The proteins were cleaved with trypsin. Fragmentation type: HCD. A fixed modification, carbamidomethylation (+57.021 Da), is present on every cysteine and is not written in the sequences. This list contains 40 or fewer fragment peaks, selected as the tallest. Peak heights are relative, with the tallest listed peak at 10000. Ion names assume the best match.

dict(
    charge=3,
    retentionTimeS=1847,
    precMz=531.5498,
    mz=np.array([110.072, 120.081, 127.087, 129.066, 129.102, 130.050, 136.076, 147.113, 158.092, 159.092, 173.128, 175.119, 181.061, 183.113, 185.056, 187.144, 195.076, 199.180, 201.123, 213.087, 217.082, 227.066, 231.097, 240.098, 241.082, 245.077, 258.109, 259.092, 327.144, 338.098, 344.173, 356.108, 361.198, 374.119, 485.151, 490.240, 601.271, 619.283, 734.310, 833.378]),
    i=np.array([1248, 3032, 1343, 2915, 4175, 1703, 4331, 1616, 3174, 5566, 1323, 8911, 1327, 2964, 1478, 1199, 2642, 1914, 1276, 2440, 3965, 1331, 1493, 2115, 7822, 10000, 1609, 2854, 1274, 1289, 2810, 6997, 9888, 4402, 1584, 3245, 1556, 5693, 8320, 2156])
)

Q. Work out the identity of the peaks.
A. 175.119 is y1 +R | 361.198 is y2 +W | 490.240 is y3 +E | 619.283 is y4 +E | 734.310 is y5 +D | 833.378 is y6 +V | 259.092 is b2 +EE | 374.119 is b3 +D | 158.092 is y1-NH3 | 344.173 is y2-NH3 | 601.271 is y4-H2O | 241.082 is b2-H2O | 356.108 is b3-H2O | 485.151 is b4-H2O | 231.097 is a2 | 217.082 is int. ED-CO | 227.066 is int. ED-H2O | 240.098 is int. EQ-H2O | 245.077 is int. ED | 258.109 is int. EQ | 159.092 is W immonium

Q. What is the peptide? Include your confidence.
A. EEDEEQVDEEWR
Confidence: 99%

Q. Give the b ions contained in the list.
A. b2 and b3.